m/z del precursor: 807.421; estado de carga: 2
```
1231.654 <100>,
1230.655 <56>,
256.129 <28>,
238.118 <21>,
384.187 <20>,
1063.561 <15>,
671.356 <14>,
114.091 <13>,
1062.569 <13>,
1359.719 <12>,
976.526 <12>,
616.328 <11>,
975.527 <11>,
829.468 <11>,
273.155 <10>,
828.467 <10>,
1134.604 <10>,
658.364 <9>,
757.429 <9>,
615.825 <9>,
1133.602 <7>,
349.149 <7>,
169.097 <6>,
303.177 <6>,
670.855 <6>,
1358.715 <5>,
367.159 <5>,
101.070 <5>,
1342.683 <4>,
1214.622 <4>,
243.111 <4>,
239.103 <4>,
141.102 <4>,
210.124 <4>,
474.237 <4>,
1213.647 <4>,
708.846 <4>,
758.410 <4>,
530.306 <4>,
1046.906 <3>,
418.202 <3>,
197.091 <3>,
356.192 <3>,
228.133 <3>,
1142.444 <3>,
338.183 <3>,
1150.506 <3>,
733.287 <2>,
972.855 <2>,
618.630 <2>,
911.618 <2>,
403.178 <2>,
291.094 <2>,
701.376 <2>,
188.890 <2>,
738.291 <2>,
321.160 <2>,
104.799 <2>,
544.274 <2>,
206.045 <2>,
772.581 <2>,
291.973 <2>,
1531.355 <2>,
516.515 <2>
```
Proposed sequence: [Acetyl]-VNQPASFAVQLNGAR
Estimated confidence: 0.99
Calculated monoisotopic mass: 1612.8322 Da | Backbone bonds with an ion: 10 of 14 | Protein match: Filamin-C (FLNC, Q14315) | Neutral mass: 1612.827 Da | Order not fixed by the main ion series: V1-N2, L11-N12, G13-R15
Peak labels: y(12) at 1230.655; b(2) at 256.129; b(2)-H2O at 238.118; b(3) at 384.187; a(1) at 114.091; y(10) at 1062.569; y(9) isotope at 976.526; y(9) at 975.527; y(8) isotope at 829.468; y(8) at 828.467; y(11) isotope at 1134.604; y(6) at 658.364; y(7) at 757.429; y(11) at 1133.602; int(PA) at 169.097; y(3) at 303.177; y(13)-H2O++ at 670.855; y(13) at 1358.715; b(3)-NH3 at 367.159; Imm-Q at 101.070; b(2)-NH3 at 239.103; int(PA-CO) at 141.102; int(PASFA) at 474.237; y(5) at 530.306; a(3) at 356.192; a(2) at 228.133

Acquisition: Source species: Homo sapiens. Peptides were produced with trypsin as the protease. The peptide ions were fragmented by HCD.